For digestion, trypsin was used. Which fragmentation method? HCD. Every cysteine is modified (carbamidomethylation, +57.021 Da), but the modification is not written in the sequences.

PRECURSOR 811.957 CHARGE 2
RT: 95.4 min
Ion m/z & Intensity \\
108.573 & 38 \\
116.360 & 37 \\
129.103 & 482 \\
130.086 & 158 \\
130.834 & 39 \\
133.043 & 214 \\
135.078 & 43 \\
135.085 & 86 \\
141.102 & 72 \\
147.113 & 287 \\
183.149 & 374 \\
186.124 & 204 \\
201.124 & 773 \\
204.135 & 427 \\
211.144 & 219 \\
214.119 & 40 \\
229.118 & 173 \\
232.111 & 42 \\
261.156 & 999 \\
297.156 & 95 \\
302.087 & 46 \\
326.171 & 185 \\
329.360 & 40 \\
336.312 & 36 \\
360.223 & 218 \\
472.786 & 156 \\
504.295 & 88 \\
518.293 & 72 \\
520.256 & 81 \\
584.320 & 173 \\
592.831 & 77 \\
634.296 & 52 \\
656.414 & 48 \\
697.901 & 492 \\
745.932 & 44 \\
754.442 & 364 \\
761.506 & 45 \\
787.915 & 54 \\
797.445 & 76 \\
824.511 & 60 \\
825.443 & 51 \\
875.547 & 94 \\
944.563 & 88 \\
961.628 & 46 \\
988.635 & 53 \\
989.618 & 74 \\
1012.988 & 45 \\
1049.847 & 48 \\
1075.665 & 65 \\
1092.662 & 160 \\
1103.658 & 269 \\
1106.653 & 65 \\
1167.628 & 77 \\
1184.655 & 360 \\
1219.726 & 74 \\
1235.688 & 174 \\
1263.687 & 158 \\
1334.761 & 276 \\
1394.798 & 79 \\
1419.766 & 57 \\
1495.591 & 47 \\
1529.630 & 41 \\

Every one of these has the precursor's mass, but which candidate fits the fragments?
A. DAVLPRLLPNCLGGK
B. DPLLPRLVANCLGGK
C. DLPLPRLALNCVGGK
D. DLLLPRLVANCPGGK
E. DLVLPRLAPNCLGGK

Best fit: C
A count of matched b and y ions gives 5 for A, 8 for B, 17 for C, 8 for D and 8 for E.

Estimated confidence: 0.99
Peak assignments: y1+ at 147.113 | y2+ at 204.135 | y3+ at 261.156 | y4+ at 360.223 | y5+ at 520.256 | y6+ at 634.296 | y11+ at 1184.655 | y11++ at 592.831 | y13+ at 1394.798 | y13++ at 697.901 | y14++ at 754.442 | b2+ at 229.118 | b3+ at 326.171 | b9+ at 989.618 | b10+ at 1103.658 | b11+ at 1263.687 | b13+ at 1419.766 | y1-H2O+ at 129.103 | y1-NH3+ at 130.086 | y2-H2O+ at 186.124 | y11-NH3+ at 1167.628 | y11-NH3++ at 584.320 | y14-NH3++ at 745.932 | b5-H2O+ at 518.293 | a2+ at 201.124 | a10+ at 1075.665 | a11+ at 1235.688 | LP-CO internal at 183.149 | LP internal at 211.144 | VGG internal at 214.119 | imm. C(cam) at 133.043